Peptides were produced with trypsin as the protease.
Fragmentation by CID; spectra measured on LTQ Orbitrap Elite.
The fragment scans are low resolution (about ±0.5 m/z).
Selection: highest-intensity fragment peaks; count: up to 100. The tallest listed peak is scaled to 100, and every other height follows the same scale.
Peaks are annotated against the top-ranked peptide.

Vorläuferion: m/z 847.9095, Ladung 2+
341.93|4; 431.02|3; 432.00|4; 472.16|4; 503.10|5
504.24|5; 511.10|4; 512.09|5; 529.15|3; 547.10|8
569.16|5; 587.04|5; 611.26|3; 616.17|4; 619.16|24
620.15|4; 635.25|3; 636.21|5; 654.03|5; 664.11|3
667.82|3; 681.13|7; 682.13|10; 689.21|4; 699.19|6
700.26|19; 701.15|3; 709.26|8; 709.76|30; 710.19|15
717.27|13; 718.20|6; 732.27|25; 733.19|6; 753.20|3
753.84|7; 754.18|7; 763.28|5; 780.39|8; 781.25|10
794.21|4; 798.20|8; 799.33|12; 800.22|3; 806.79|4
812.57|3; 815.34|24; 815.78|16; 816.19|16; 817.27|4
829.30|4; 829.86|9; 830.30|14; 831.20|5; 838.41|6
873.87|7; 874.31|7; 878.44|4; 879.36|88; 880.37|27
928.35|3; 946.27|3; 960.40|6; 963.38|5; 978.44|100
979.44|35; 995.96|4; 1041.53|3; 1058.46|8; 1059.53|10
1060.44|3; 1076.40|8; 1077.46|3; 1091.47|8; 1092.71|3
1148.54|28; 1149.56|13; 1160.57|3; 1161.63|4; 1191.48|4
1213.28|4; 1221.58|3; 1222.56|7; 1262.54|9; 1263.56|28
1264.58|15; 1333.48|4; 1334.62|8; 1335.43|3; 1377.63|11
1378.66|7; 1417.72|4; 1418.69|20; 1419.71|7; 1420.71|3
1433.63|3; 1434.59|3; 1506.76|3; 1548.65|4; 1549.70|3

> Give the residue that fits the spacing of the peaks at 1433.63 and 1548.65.
Peak-to-peak difference 115.02; matches aspartate (D), residue mass 115.03.

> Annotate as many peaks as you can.
504.24 y4, 529.15 b5-18, 547.10 b5, 587.04 b6-17, 619.16 y5, 620.15 y5 iso1, 699.19 b7-18, 700.26 b7-17, 701.15 b7-17 iso1, 717.27 b7, 718.20 b7 iso1, 732.27 y6, 733.19 y6 iso1, 753.84 y13^2, 798.20 b8-18, 799.33 b8-17, 800.22 b8-17 iso1, 879.36 y7, 880.37 y7 iso1, 946.27 b9-17, 960.40 y8-18, 963.38 b9, 978.44 y8, 979.44 y8 iso1, 1058.46 b10-18, 1076.40 b10, 1077.46 b10 iso1, 1091.47 y9, 1148.54 y10, 1149.56 y10 iso1, 1191.48 b11, 1263.56 y11, 1264.58 y11 iso1, 1377.63 y12, 1378.66 y12 iso1, 1433.63 b13, 1434.59 b13 iso1, 1506.76 y13, 1548.65 b14, 1549.70 b14 iso1

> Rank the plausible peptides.
STENDGIVFLDEIDK
Match probability: 99%

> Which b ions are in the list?
b5, b7, b9, b10, b11, b13 and b14.

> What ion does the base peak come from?
mz=978.44; ion=y8; description=the last 8 residues (VFLDEIDK), charge 1+

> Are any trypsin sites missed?
The peptide contains none.